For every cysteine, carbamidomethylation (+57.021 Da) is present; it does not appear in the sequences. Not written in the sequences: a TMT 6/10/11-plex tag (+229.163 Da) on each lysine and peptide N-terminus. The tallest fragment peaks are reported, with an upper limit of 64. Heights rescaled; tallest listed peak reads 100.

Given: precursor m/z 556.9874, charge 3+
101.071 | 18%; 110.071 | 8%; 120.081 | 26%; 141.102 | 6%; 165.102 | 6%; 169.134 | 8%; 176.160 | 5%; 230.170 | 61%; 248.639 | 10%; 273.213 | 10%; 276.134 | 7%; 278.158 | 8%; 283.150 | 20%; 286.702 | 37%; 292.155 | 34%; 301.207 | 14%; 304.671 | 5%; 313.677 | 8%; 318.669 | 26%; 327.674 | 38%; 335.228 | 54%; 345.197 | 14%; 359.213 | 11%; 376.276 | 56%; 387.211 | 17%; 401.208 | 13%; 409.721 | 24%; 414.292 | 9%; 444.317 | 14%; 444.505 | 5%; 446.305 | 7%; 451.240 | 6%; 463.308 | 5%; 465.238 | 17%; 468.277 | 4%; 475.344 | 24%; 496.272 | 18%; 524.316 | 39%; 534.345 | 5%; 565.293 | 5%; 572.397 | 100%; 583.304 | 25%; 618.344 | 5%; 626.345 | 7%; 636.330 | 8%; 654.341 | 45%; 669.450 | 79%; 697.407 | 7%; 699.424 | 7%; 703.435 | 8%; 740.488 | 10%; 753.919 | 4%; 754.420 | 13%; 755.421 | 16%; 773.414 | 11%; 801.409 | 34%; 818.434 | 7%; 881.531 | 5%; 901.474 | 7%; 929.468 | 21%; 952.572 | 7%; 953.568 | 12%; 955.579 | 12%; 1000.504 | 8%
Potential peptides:
1. EHSAFQAPPVK: high, 99%
Calculated monoisotopic mass: 1667.9401 Da
Share of listed intensity explained: 73%
Bond coverage: 10 of 10
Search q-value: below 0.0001
Observed mass: 1667.940 Da
Residues the ladder does not order: none
Fragment matches: imm. Q (101.07); imm. H (110.07); imm. F (120.08); intact tag (230.17); b2++ (248.64); int(FQ) (276.13); b3-H2O++ (283.15); y3++ (286.70); b3++ (292.16); b4-H2O++ (318.67); b4++ (327.67); y4++ (335.23); b1 (359.21); y1 (376.28); b5++ (401.21); b6++ (465.24); a2 (468.28); y2 (475.34); b2 (496.27); b3-H2O (565.29); y3 (572.40); b3 (583.30); a4 (626.35); b4-H2O (636.33); b4 (654.34); y4 (669.45); y5 (740.49); a5 (773.41); b5 (801.41); a6 (901.47); b6 (929.47); b7 (1000.50)

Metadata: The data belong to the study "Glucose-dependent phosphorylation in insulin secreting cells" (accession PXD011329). Sample origin: Rattus norvegicus. Recorded for this sample: strain: INS-1E; material: cell lysate; medium: Krebs-Ringer bicarbonate HEPES buffer; multiplexed conditions: high glucose 16.7 mM and low glucose 2.5 mM at 5, 30 and 60 min. For digestion, trypsin was used. The mass spectrometer was LTQ Orbitrap Elite.